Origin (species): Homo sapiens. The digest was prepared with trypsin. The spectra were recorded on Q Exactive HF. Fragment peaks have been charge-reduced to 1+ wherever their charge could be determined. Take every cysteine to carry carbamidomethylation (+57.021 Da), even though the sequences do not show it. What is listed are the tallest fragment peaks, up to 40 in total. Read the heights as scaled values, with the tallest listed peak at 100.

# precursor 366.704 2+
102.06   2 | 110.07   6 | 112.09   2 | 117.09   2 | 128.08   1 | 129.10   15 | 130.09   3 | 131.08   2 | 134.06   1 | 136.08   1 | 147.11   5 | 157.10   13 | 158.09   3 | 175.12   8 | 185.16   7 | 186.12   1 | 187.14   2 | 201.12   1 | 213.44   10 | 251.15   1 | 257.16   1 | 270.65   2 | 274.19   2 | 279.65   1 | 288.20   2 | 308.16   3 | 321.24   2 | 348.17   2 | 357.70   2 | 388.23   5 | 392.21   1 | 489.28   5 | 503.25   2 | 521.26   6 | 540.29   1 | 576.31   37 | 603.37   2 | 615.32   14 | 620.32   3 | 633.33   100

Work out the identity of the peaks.
ion	m/z
y1 +R	175.12
y2 +V	274.19
y3 +N	388.23
y4 +T	489.28
y5 +S	576.31
y6 +G	633.33
b2 +VG	157.10
y1-NH3	158.09
y2-NH3	257.16
y5-H2O(2+)	279.65
y6-H2O	615.32
y6-H2O(2+)	308.16
a2	129.10
precursor-H2O(2+)	357.70
imm R-NH3	112.09

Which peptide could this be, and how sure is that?
VGSTNVR
Reliability: 99%